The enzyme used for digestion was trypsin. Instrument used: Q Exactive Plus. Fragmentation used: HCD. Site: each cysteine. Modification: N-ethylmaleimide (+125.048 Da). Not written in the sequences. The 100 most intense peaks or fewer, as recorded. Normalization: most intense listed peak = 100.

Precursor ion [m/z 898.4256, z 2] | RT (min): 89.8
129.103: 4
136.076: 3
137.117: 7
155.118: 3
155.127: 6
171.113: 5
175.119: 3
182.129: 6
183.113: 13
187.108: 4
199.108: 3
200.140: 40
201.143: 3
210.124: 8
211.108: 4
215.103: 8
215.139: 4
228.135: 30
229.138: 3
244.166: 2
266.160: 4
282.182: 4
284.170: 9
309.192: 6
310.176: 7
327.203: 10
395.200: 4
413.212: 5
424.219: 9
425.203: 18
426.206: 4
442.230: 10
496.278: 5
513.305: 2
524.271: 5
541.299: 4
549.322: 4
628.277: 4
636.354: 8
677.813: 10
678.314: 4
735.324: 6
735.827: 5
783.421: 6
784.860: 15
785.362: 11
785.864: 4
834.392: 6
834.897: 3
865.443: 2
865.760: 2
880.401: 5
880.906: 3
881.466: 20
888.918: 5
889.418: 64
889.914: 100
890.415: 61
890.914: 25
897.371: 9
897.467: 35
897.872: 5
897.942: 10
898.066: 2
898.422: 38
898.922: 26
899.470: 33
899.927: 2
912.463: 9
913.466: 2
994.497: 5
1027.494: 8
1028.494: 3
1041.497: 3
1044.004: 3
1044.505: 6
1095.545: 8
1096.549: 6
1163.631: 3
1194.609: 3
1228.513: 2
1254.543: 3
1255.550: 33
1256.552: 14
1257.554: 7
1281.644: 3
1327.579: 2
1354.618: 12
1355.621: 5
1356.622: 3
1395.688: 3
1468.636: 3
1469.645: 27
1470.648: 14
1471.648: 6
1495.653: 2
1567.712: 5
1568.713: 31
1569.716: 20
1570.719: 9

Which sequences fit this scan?
QVVDVCDEFSK[+8.0142]EEK[+8.0142] (confidence 0.99)

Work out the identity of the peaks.
- y1, 155.127
- y2, 284.170
- y3, 413.212
- y4, 549.322
- y5, 636.354
- y6, 783.421
- y7, 912.463
- y8, 1027.494
- y9, 1255.550
- y9++, 628.277
- y10, 1354.618
- y10++, 677.813
- y11, 1469.645
- y11++, 735.324
- y12, 1568.713
- y12++, 784.860
- y13++, 834.392
- b2, 228.135
- b3, 327.203
- b4, 442.230
- b5, 541.299
- y1-H2O, 137.117
- y2-H2O, 266.160
- y3-H2O, 395.200
- b2-H2O, 210.124
- b2-NH3, 211.108
- b3-H2O, 309.192
- b3-NH3, 310.176
- b4-H2O, 424.219
- b4-NH3, 425.203
- b5-NH3, 524.271
- b12-NH3, 1495.653
- a2, 200.140
- a5, 513.305
- precursor-H2O++, 889.418
- precursor-NH3++, 889.914
- precursor++, 898.422
- int(VD-CO), 187.108
- int(VD), 215.103
- a2 M+1, 201.143
- b2 M+1, 229.138
- b4-NH3 M+1, 426.206
- y10++ M+1, 678.314
- y11++ M+1, 735.827
- y12++ M+1, 785.362
- y12++ M+2, 785.864
- y13++ M+1, 834.897
- precursor-NH3++ M+1, 890.415
- precursor-NH3++ M+2, 890.914
- precursor++ M+1, 898.922
- y7 M+1, 913.466
- y8 M+1, 1028.494
- y9 M+1, 1256.552
- y9 M+2, 1257.554
- y10 M+1, 1355.621
- y10 M+2, 1356.622
- y11 M+1, 1470.648
- y11 M+2, 1471.648
- y12 M+1, 1569.716
- y12 M+2, 1570.719

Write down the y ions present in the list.
y1, y2, y3, y4, y5, y6, y7, y8, y9, y10, y11, y12 and y13.

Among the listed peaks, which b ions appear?
b2, b3, b4 and b5.